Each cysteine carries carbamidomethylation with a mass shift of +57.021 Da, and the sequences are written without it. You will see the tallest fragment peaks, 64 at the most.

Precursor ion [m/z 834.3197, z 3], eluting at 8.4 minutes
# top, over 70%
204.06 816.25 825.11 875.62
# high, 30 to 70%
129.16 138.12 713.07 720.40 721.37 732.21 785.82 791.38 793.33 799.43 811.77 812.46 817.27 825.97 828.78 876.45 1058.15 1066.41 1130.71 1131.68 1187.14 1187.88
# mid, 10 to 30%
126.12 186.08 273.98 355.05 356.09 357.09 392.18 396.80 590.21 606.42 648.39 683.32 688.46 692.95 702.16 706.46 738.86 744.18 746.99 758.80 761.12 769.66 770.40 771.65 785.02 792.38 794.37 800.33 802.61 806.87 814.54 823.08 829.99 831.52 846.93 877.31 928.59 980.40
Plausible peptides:
- KLECNGENDCGDN(deam)SDERDCGR (confidence 15%)
- KLECN(deam)GENDCGDNSDERDCGR (confidence 15%)
These differ only in where the modification sits.
Neutral mass: 2499.937 Da
Matched peaks (first sequence): b3++ (186.08) | y3+ (392.18) | y6++ (396.80) | b6+ (702.16) | b7+ (831.52) | y19++ (1130.71) | y20++ (1187.14)

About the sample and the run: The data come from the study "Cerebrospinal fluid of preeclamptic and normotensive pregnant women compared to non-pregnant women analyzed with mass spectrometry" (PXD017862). The sample under study is from Homo sapiens. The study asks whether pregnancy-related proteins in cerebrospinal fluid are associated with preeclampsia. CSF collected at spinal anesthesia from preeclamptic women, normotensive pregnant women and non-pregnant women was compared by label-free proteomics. Experimental condition: material: cerebrospinal fluid; clinical group: non-pregnant. Proteolysis: trypsin. Fragmentation was carried out by HCD, with Orbitrap Fusion Lumos as the instrument. Fragment masses are of low resolution, good to about 0.5 m/z.